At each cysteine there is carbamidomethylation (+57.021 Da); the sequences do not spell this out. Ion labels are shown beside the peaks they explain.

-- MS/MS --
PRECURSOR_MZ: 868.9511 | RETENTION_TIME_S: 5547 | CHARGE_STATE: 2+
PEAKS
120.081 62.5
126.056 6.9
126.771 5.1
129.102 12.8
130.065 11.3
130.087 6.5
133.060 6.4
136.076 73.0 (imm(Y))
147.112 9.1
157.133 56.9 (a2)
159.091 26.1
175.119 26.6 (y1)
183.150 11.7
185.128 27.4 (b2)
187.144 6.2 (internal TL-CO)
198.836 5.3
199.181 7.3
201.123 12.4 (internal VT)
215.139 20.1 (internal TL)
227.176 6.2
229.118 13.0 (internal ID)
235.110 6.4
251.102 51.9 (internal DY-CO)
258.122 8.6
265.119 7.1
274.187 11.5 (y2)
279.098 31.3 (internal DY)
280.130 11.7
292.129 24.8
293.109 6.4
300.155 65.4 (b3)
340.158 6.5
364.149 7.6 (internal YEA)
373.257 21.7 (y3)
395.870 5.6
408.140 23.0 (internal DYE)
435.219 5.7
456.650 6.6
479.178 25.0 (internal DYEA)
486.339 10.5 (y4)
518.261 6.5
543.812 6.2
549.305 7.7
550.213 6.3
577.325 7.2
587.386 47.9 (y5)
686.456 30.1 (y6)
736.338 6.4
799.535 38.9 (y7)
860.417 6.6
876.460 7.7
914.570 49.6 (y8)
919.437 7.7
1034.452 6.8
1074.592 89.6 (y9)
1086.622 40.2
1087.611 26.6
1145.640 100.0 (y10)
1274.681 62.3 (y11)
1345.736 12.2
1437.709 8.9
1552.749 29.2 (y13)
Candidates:
  AIDYEACDLVTLVVR - 0.99
Mods: only the fixed ones; Monoisotopic mass: 1735.8815 Da; Cleavages seen: 13 of 14; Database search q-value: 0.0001; Observed mass: 1735.888 Da; Stretches of unproven order: A1-I2

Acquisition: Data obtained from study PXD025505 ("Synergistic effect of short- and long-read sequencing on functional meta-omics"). Conditions of this sample: organism: human gut metagenome; material: feces; clinical group: healthy; extract: protein fraction from sequential DNA/RNA/protein extraction, in-gel tryptic digest. Enzyme: trypsin. These spectra were measured on Q Exactive HF.